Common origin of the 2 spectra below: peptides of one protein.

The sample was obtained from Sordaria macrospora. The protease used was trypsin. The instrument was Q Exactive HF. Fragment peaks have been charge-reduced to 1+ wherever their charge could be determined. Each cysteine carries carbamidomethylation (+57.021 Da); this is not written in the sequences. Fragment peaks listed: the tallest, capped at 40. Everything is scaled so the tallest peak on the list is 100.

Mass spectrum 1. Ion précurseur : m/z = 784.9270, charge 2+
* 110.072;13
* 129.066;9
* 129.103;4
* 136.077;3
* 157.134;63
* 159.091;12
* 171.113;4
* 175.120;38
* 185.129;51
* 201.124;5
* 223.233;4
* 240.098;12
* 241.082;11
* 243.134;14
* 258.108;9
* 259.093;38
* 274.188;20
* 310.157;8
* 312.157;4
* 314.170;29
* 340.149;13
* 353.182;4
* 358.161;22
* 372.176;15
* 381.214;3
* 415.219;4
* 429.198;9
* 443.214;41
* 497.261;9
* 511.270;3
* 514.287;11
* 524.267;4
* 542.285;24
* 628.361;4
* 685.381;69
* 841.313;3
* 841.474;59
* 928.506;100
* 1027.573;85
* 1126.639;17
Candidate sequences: {"ALEEVVSGVGK(+226.08)VR": "strong"}
Interpreted peaks: a2 = 157.134, y1 = 175.120, b2 = 185.129, int EE-H2O = 241.082, int LE = 243.134, int EE = 259.093, y2 = 274.188, b3 = 314.170, int EEV-H2O = 340.149, int EEV = 358.161, int LEE = 372.176, a4 = 415.219, b4 = 443.214, int VGK(+226.08) = 511.270, y8^2 = 514.287, b5-H2O = 524.267, b5 = 542.285, y3 = 628.361, y4 = 685.381, y6 = 841.474, y7 = 928.506, y8 = 1027.573, y9 = 1126.639

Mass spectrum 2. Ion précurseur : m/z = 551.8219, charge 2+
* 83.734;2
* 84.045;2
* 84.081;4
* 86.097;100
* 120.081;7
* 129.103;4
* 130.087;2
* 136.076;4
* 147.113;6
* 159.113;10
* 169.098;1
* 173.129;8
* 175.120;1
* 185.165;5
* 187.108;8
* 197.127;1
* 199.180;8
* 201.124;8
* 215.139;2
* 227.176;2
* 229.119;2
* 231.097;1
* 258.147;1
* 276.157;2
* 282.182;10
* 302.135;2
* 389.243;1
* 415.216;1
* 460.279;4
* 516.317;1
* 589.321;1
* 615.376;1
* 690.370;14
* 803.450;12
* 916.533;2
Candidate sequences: {"VSILTEALEK": "very strong"}
Interpreted peaks: imm E-H2O = 84.045, imm K-NH3 = 84.081, imm L/I = 86.097, y1-H2O = 129.103, y1-NH3 = 130.087, y1 = 147.113, a2 = 159.113, b2-H2O = 169.098, int SI-CO = 173.129, b2 = 187.108, int LT-H2O = 197.127, int IL-CO = 199.180, int SI = 201.124, int LT = 215.139, int IL = 227.176, int TE = 231.097, y2-H2O = 258.147, y2 = 276.157, b3-H2O = 282.182, int TEA = 302.135, y3 = 389.243, y4 = 460.279, y5 = 589.321, y6 = 690.370, y7 = 803.450, y8 = 916.533

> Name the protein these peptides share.
Uncharacterized protein (SMACR_05559, A0A8S8ZTV1).

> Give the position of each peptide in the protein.
ALEEVVSGVGKVR (46-58), VSILTEALEK (90-99).

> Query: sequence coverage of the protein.
Out of 298 residues, 23; that is 8%.